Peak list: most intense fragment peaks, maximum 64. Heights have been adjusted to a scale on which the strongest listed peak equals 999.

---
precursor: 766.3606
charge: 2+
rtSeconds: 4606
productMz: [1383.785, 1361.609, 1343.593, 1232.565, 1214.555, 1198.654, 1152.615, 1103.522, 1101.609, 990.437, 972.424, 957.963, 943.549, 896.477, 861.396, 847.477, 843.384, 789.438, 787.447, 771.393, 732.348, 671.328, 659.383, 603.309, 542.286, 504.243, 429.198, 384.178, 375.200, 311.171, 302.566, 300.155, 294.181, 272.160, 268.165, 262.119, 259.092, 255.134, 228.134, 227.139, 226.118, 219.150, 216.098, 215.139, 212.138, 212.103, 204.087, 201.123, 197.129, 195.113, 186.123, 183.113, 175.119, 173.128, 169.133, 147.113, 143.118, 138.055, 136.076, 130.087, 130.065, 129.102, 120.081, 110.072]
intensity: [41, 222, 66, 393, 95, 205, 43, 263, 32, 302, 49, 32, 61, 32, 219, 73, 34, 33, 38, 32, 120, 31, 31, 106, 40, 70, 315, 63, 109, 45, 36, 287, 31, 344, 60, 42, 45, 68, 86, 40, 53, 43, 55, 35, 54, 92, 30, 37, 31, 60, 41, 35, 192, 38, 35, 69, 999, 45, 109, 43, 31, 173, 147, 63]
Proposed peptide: (cam)-IEELEEEVEAER
Probability: 75%
Peak annotations: 143.12 is a1; 175.12 is y1; 259.09 is internal EE; 272.16 is a2; 300.16 is b2; 375.20 is y3; 429.20 is b3; 504.24 is y4; 542.29 is b4; 603.31 is y5; 671.33 is b5; 732.35 is y6; 843.38 is y7-H2O; 861.40 is y7; 972.42 is y8-H2O; 990.44 is y8; 1103.52 is y9; 1214.56 is y10-H2O; 1232.57 is y10; 1343.59 is y11-H2O; 1361.61 is y11

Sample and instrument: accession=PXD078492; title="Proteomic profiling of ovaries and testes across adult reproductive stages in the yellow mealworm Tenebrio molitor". The sample was obtained from Tenebrio molitor. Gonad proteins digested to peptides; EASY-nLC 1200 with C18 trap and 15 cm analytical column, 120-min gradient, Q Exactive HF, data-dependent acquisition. Peptides were produced with trypsin as the protease. Instrument: Q Exactive HF; fragmentation: HCD.